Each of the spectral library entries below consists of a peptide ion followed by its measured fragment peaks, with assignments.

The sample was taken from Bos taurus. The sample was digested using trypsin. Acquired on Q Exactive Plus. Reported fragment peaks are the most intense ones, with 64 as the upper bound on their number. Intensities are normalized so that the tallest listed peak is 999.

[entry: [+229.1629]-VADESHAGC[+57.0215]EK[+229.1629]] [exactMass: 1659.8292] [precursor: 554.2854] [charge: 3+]
Mass         rel. int.    assignment
======================================
100.103      13
102.055      24           E immonium
110.071      999          H immonium
133.043      13           C(cam) immonium
173.149      28
175.156      20
176.159      30
179.093      17
181.108      25           int(HA-CO)
186.153      19
188.159      34
197.103      26           int(SH-CO)
209.103      30           int(HA)
225.098      34           int(SH)
229.167      23
230.170      389          cleaved tag
248.180      53
301.242      31           a1
329.238      58           b1
330.272      13
331.216      17
359.210      25
376.274      128          y1
388.255      40
400.275      27           b2
402.253      45
411.717      25
420.724      81
425.718      41           b6-H2O 2+
430.240      19
434.722      85           b6 2+
436.782      14
446.245      18
463.265      14
465.737      19           y6 2+
470.241      27           b7 2+
487.310      19           a3
498.754      13           b8 2+
505.319      66           y2
509.252      17           y7 2+
515.302      210          b3
550.339      72
556.316      16
556.818      72
616.350      42           a4
644.345      185          b4
646.363      13
652.384      16
652.863      13
665.349      64           y3
702.355      18
703.379      72           a5
704.368      14
713.366      100          b5-H2O
722.369      215          y4
730.378      13
731.376      275          b5
752.425      21
752.929      76
753.432      82
762.416      36
793.406      149          y5
859.471      80
955.505      13
Match probability: 99%

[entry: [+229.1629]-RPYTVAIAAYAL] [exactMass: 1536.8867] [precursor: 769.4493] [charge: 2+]
Mass         rel. int.    assignment
======================================
101.071      34
119.049      65
120.081      226
132.102      129          y1
133.043      31
136.076      999          Y immonium
157.133      46
159.091      39
169.096      32
175.119      48
183.148      28
185.128      57           y2-H2O
203.139      128          y2
207.113      221          int(AY-CO)
227.102      35
230.170      343          cleaved tag
235.107      204          int(AY)
248.181      71
306.145      58           int(AAY)
341.144      36
344.250      64
345.195      30
374.221      33
376.275      163
386.269      85           b1
409.758      78
416.233      32
423.757      122
445.275      96
447.313      68
450.760      28           b6-NH3 2+
459.273      535          b6 2+
463.307      102
473.331      88
501.819      112
502.314      34
515.323      51
515.815      566          b7 2+
529.319      76
530.279      31
537.339      48
551.334      899          b8 2+
572.853      44
586.853      678          b9 2+
626.367      61
654.386      39
668.385      111          b10 2+
703.898      35           b11 2+
730.402      32           b4-NH3
733.437      41
818.500      29
846.502      59           b5
864.466      49
889.543      73           a6
900.513      72           b6-NH3
917.542      216          b6
1002.631     93           a7
1030.621     70           b7
1073.665     98           a8
1101.661     110          b8
1144.703     187          a9
1172.701     204          b9
1307.771     65
1308.743     39
Match probability: 99%